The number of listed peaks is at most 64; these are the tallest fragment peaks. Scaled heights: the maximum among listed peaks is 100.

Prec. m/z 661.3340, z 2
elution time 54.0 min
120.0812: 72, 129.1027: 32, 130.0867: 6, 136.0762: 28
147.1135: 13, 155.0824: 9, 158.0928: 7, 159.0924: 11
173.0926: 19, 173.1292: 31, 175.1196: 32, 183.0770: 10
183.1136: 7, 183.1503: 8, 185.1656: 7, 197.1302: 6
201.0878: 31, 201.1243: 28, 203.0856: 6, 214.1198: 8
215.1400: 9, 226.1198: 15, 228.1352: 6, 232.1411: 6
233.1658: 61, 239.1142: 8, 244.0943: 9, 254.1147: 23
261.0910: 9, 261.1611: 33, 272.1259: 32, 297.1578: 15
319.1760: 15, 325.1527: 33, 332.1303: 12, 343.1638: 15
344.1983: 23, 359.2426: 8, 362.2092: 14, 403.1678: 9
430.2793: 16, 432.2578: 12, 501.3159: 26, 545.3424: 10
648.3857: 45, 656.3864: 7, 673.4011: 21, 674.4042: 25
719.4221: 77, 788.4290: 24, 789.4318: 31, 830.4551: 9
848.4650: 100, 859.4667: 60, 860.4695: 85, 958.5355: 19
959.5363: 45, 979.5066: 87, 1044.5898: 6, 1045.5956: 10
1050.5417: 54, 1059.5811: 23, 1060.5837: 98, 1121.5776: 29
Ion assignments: 175.1196 [y_1 +R] | 359.2426 [y_3 +AL] | 430.2793 [y_4 +A] | 501.3159 [y_5 +A] | 648.3857 [y_6 +F] | 719.4221 [y_7 +A] | 848.4650 [y_8 +E] | 979.5066 [y_9 +M] | 1050.5417 [y_10 +A] | 1121.5776 [y_11 +A] | 201.0878 [b_2 +EA] | 272.1259 [b_3 +A] | 343.1638 [b_4 +A] | 158.0928 [y_1-NH3] | 830.4551 [y_8-H2O] | 183.0770 [b_2-H2O] | 254.1147 [b_3-H2O] | 325.1527 [b_4-H2O] | 173.0926 [a_2] | 203.0856 [internal AM] | 214.1198 [internal AAA] | 261.0910 [internal ME] | 332.1303 [internal AME] | 403.1678 [internal AAME] | 120.0812 [imm F]
Candidate: EAAAMEAFAAALR - high, 99%
Modifications: none
Elemental formula: C57H92N16O18S
Theoretical neutral mass: 1320.6496 Da
Error: +2.9 ppm
Intensity explained: 47%
Bonds covered: 10 of 12
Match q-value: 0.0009

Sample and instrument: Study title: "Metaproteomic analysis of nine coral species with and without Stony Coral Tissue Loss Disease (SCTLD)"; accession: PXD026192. The sample: organism: Pseudodiploria strigosa; material: coral nubbin (tissue with skeleton). Proteins were proteolysed with trypsin. Instrument used: Orbitrap Fusion Lumos.